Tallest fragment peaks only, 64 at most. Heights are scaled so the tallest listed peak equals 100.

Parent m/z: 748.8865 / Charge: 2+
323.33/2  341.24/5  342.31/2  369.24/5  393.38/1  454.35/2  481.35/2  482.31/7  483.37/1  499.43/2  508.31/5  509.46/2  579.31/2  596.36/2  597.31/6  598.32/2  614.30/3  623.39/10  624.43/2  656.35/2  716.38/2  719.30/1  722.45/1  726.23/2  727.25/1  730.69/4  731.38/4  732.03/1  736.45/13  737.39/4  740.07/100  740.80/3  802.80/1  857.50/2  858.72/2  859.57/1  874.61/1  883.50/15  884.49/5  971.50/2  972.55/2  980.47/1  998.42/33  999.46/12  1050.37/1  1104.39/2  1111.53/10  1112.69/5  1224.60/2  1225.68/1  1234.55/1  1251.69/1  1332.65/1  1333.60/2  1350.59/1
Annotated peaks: y4 at 508.31 | y5 at 623.39 | y6 at 736.45 | y7 at 883.50 | y8 at 998.42 | y9 at 1111.53 | b6 at 614.30 | b4-NH3 at 369.24 | b5-H2O at 481.35 | b5-NH3 at 482.31 | b6-NH3 at 597.31 | b9-H2O at 971.50 | prec-H2O^2+ at 740.07 | b5-NH3 isotope at 483.37 | y4 isotope at 509.46 | b6-NH3 isotope at 598.32 | y5 isotope at 624.43 | y6 isotope at 737.39 | y7 isotope at 884.49 | y8 isotope at 999.46 | y9 isotope at 1112.69
Candidate: QGSLLDFIDDFVK
Estimated probability: 99%
Molecular formula: C69H105N15O22
Theoretical neutral mass: 1495.7559 Da
Mass error: +1.7 ppm
Matched intensity: 79%
Neutral mass: 1495.758 Da
Stretches of unproven order: Q1-L4, D10-K13

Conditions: Species listed for the study: Bathymodiolus thermophilus and Bathymodiolus azoricus. Sample details: material: gill tissue. The sample was digested using trypsin. MS2 resolution: low (0.5 m/z tolerance).